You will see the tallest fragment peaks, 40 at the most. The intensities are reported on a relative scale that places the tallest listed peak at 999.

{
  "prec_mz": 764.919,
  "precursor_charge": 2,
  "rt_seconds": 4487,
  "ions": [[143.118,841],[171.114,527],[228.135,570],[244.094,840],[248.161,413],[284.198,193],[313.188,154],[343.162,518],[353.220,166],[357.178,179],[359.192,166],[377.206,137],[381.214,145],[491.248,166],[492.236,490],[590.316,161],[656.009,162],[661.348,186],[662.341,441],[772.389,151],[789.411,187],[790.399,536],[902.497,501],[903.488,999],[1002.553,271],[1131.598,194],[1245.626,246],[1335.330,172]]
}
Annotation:
143.12 → a2
171.11 → b2
228.14 → int. LN
244.09 → int. NE
248.16 → y2
284.20 → b3
343.16 → int. NEV
357.18 → int. LNE
359.19 → y3-H2O
377.21 → y3
381.21 → b4-NH3
491.25 → y4
590.32 → y5
661.35 → y6
772.39 → y7-H2O
790.40 → y7
903.49 → y8
1002.55 → y9
1131.60 → y10
1245.63 → y11
Proposed sequence: GLLNEVLQ(deam)AVNETK 80%; or GLLNEVLQAVN(deam)ETK 10%
Source protein: GTP pyrophosphokinase (relA, O54408); Location: 670-683; Organism: Bacillus subtilis

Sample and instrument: Digested with trypsin. Acquired with HCD fragmentation.